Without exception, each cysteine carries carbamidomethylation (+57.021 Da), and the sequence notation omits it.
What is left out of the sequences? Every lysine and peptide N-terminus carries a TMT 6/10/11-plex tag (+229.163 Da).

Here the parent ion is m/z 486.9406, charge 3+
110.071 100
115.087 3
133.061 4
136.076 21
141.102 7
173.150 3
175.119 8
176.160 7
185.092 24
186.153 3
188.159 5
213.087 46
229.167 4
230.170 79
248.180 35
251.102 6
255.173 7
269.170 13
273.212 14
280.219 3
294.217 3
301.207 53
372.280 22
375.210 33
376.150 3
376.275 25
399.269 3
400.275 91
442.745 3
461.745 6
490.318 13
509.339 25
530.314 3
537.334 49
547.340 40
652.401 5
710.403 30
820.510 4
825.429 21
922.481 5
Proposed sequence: AVHPDYGNK [99%]
PTMs: only the fixed ones
Error: -2.3 ppm
Intensity explained: 87%
Cleavages seen: 8 of 8
Organism: Oreochromis niloticus
Neutral mass: 1457.800 Da
Order taken from the database: none
Peak labels:
- 110.071: H immonium
- 400.275: b2
- 230.170: intact tag
- 301.207: b1
- 537.334: b3
- 213.087: PD internal
- 547.340: y3
- 375.210: b5++
- 710.403: y4
- 509.339: a3
- 376.275: y1
- 185.092: PD-CO internal
- 372.280: a2
- 825.429: y5
- 136.076: Y immonium
- 273.212: a1
- 490.318: y2
- 269.170: b3++
- 461.745: y6++
- 922.481: y6
- 530.314: y3-NH3
- 376.150: PDY internal

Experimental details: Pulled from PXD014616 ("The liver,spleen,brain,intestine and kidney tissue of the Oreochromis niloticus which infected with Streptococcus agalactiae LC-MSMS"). Sample from Oreochromis niloticus niloticus. Sample details: fraction: 10. The sample was digested using trypsin. The instrument in this experiment was Q Exactive; ions were fragmented by HCD.